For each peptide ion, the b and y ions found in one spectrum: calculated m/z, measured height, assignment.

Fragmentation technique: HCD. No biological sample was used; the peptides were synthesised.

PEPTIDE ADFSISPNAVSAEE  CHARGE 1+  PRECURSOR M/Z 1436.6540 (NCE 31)
1) <peak mz="334.140" i="160"/> (b3)
2) <peak mz="348.140" i="70"/> (y3)
3) <peak mz="421.172" i="290"/> (b4)
4) <peak mz="435.172" i="90"/> (y4)
5) <peak mz="534.241" i="180"/> (y5)
6) <peak mz="621.288" i="340"/> (b6)
7) <peak mz="816.373" i="999"/> (y8)
8) <peak mz="832.384" i="100"/> (b8)
9) <peak mz="903.421" i="529"/> (b9)
10) <peak mz="1002.489" i="140"/> (b10)

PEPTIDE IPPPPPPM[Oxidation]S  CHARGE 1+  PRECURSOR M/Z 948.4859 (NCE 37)
1) <peak mz="211.144" i="126"/> (b2)
2) <peak mz="253.085" i="80"/> (y2)
3) <peak mz="308.197" i="103"/> (b3)
4) <peak mz="350.138" i="344"/> (y3)
5) <peak mz="405.250" i="103"/> (b4)
6) <peak mz="447.191" i="999"/> (y4)
7) <peak mz="502.302" i="23"/> (b5)
8) <peak mz="544.244" i="861"/> (y5)
9) <peak mz="641.296" i="562"/> (y6)
10) <peak mz="738.349" i="138"/> (y7)
11) <peak mz="835.402" i="23"/> (y8)

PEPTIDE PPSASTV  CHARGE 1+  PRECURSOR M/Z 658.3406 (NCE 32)
1) <peak mz="195.113" i="160"/> (b2)
2) <peak mz="219.134" i="100"/> (y2)
3) <peak mz="282.145" i="350"/> (b3)
4) <peak mz="306.166" i="50"/> (y3)
5) <peak mz="353.182" i="579"/> (b4)
6) <peak mz="440.214" i="529"/> (b5)
7) <peak mz="464.235" i="30"/> (y5)
8) <peak mz="541.262" i="280"/> (b6)
9) <peak mz="561.288" i="999"/> (y6)

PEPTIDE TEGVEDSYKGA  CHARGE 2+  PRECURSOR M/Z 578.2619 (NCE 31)
1) <peak mz="147.076" i="60"/> (y2)
2) <peak mz="231.098" i="769"/> (b2)
3) <peak mz="275.171" i="350"/> (y3)
4) <peak mz="288.119" i="569"/> (b3)
5) <peak mz="387.187" i="80"/> (b4)
6) <peak mz="438.235" i="120"/> (y4)
7) <peak mz="525.267" i="170"/> (y5)
8) <peak mz="631.257" i="20"/> (b6)
9) <peak mz="640.294" i="230"/> (y6)
10) <peak mz="769.336" i="529"/> (y7)
11) <peak mz="868.405" i="100"/> (y8)
12) <peak mz="925.426" i="999"/> (y9)
13) <peak mz="1054.469" i="60"/> (y10)

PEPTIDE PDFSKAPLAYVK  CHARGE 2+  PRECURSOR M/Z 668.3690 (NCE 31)
1) <peak mz="147.113" i="509"/> (y1)
2) <peak mz="213.087" i="999"/> (b2)
3) <peak mz="246.181" i="410"/> (y2)
4) <peak mz="360.155" i="440"/> (b3)
5) <peak mz="409.245" i="240"/> (y3)
6) <peak mz="428.732" i="20"/> (b8^2)
7) <peak mz="447.187" i="250"/> (b4)
8) <peak mz="464.250" i="120"/> (b9^2)
9) <peak mz="480.282" i="170"/> (y4)
10) <peak mz="488.795" i="90"/> (y9^2)
11) <peak mz="545.782" i="230"/> (b10^2)
12) <peak mz="562.329" i="679"/> (y10^2)
13) <peak mz="575.282" i="290"/> (b5)
14) <peak mz="593.366" i="40"/> (y5)
15) <peak mz="595.316" i="50"/> (b11^2)
16) <peak mz="619.843" i="400"/> (y11^2)
17) <peak mz="646.320" i="390"/> (b6)
18) <peak mz="690.419" i="959"/> (y6)
19) <peak mz="761.456" i="919"/> (y7)
20) <peak mz="856.456" i="70"/> (b8)
21) <peak mz="889.551" i="370"/> (y8)
22) <peak mz="927.493" i="260"/> (b9)
23) <peak mz="976.583" i="500"/> (y9)
24) <peak mz="1090.557" i="360"/> (b10)
25) <peak mz="1123.651" i="250"/> (y10)
26) <peak mz="1189.625" i="160"/> (b11)
27) <peak mz="1238.678" i="150"/> (y11)

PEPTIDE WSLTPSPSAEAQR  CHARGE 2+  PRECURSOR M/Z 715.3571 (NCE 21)
1) <peak mz="274.119" i="70"/> (b2)
2) <peak mz="374.215" i="10"/> (y3)
3) <peak mz="387.203" i="40"/> (b3)
4) <peak mz="471.736" i="110"/> (y9^2)
5) <peak mz="488.250" i="370"/> (b4)
6) <peak mz="522.259" i="80"/> (y10^2)
7) <peak mz="578.801" i="50"/> (y11^2)
8) <peak mz="622.318" i="20"/> (y12^2)
9) <peak mz="672.335" i="30"/> (b6)
10) <peak mz="758.379" i="80"/> (y7)
11) <peak mz="845.411" i="30"/> (y8)
12) <peak mz="942.464" i="999"/> (y9)
13) <peak mz="1043.512" i="150"/> (y10)
14) <peak mz="1156.596" i="50"/> (y11)
15) <peak mz="1243.628" i="20"/> (y12)

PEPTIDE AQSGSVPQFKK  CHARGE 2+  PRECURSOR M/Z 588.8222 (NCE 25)
1) <peak mz="147.113" i="50"/> (y1)
2) <peak mz="200.103" i="500"/> (b2)
3) <peak mz="275.208" i="40"/> (y2)
4) <peak mz="287.135" i="100"/> (b3)
5) <peak mz="422.276" i="40"/> (y3)
6) <peak mz="431.188" i="20"/> (b5)
7) <peak mz="489.274" i="240"/> (y9^2)
8) <peak mz="530.257" i="60"/> (b6)
9) <peak mz="553.304" i="90"/> (y10^2)
10) <peak mz="647.388" i="450"/> (y5)
11) <peak mz="746.456" i="70"/> (y6)
12) <peak mz="833.488" i="60"/> (y7)
13) <peak mz="890.509" i="240"/> (y8)
14) <peak mz="902.437" i="20"/> (b9)
15) <peak mz="977.541" i="999"/> (y9)
16) <peak mz="1030.532" i="20"/> (b10)

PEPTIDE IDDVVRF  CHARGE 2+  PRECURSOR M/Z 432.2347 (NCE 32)
1) <peak mz="166.086" i="20"/> (y1)
2) <peak mz="229.118" i="120"/> (b2)
3) <peak mz="322.187" i="50"/> (y2)
4) <peak mz="344.145" i="70"/> (b3)
5) <peak mz="421.256" i="150"/> (y3)
6) <peak mz="520.324" i="310"/> (y4)
7) <peak mz="635.351" i="639"/> (y5)
8) <peak mz="750.378" i="999"/> (y6)

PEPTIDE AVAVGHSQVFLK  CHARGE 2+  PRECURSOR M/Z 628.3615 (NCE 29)
1) <peak mz="147.113" i="260"/> (y1)
2) <peak mz="171.113" i="390"/> (b2)
3) <peak mz="242.150" i="759"/> (b3)
4) <peak mz="260.197" i="200"/> (y2)
5) <peak mz="341.218" i="100"/> (b4)
6) <peak mz="375.698" i="10"/> (b8^2)
7) <peak mz="398.240" i="40"/> (b5)
8) <peak mz="407.265" i="170"/> (y3)
9) <peak mz="425.233" i="40"/> (b9^2)
10) <peak mz="429.745" i="170"/> (y7^2)
11) <peak mz="458.256" i="280"/> (y8^2)
12) <peak mz="506.334" i="60"/> (y4)
13) <peak mz="507.790" i="430"/> (y9^2)
14) <peak mz="535.299" i="110"/> (b6)
15) <peak mz="543.309" i="999"/> (y10^2)
16) <peak mz="592.843" i="150"/> (y11^2)
17) <peak mz="622.331" i="40"/> (b7)
18) <peak mz="634.392" i="50"/> (y5)
19) <peak mz="721.424" i="270"/> (y6)
20) <peak mz="750.389" i="80"/> (b8)
21) <peak mz="849.458" i="260"/> (b9)
22) <peak mz="858.483" i="270"/> (y7)
23) <peak mz="915.505" i="879"/> (y8)
24) <peak mz="996.526" i="260"/> (b10)
25) <peak mz="1014.573" i="230"/> (y9)
26) <peak mz="1085.610" i="330"/> (y10)
27) <peak mz="1109.610" i="140"/> (b11)

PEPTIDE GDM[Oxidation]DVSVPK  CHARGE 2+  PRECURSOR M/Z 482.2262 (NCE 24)
1) <peak mz="147.113" i="60"/> (y1)
2) <peak mz="173.056" i="70"/> (b2)
3) <peak mz="244.166" i="999"/> (y2)
4) <peak mz="320.091" i="100"/> (b3)
5) <peak mz="343.234" i="70"/> (y3)
6) <peak mz="396.202" i="440"/> (y7^2)
7) <peak mz="430.266" i="270"/> (y4)
8) <peak mz="435.118" i="80"/> (b4)
9) <peak mz="453.715" i="90"/> (y8^2)
10) <peak mz="529.334" i="120"/> (y5)
11) <peak mz="534.186" i="100"/> (b5)
12) <peak mz="621.218" i="50"/> (b6)
13) <peak mz="644.361" i="330"/> (y6)
14) <peak mz="720.287" i="80"/> (b7)
15) <peak mz="791.397" i="170"/> (y7)
16) <peak mz="817.340" i="10"/> (b8)